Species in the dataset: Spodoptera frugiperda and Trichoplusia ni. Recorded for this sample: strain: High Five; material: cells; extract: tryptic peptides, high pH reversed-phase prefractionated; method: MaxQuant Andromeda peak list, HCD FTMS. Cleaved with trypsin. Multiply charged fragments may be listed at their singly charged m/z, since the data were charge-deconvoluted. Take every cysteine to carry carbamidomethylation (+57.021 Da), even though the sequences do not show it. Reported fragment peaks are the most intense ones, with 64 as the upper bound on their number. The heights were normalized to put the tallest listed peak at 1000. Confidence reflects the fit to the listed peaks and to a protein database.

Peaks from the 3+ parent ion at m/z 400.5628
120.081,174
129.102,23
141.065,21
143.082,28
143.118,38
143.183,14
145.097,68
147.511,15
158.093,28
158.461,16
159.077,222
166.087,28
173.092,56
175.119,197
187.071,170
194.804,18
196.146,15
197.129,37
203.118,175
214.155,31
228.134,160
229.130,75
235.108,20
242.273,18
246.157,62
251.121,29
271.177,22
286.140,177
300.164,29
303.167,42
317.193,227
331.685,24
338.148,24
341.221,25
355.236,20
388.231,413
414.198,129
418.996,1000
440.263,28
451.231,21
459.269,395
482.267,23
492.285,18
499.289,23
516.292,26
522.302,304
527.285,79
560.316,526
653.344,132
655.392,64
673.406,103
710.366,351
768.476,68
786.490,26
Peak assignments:
mz,ion
175.119,y1+ +R
246.157,y2+ +A
317.193,y3+ +A
388.231,y4+ +A
459.269,y5+ +A
560.316,y6+ +T
673.406,y7+ +L
786.490,y8+ +L
187.071,b2+ +DA
286.140,b3+ +V
414.198,b4+ +Q
527.285,b5+ +L
158.093,y1-NH3+
229.130,y2-NH3+
300.164,y3-NH3+
655.392,y7-H2O+
768.476,y8-H2O+
159.077,a2+
499.289,a5+
143.082,AA internal
145.097,TA-CO internal
173.092,TA internal
228.134,VQ internal
341.221,VQL internal
355.236,QLL internal
Leading candidate: DAVQLLTAAAAR (confident)
Modifications: none
Molecular formula: C51H90N16O17
Calculated mass: 1198.6670 Da
Precursor error: -0.3 ppm
Matched intensity: 56%
Protein: Talin-1 isoform X1 (LOC113499982, A0A7E5W6Y1)
Residues: 785-796
Organism: Trichoplusia ni
Stretches of unproven order: D1-A2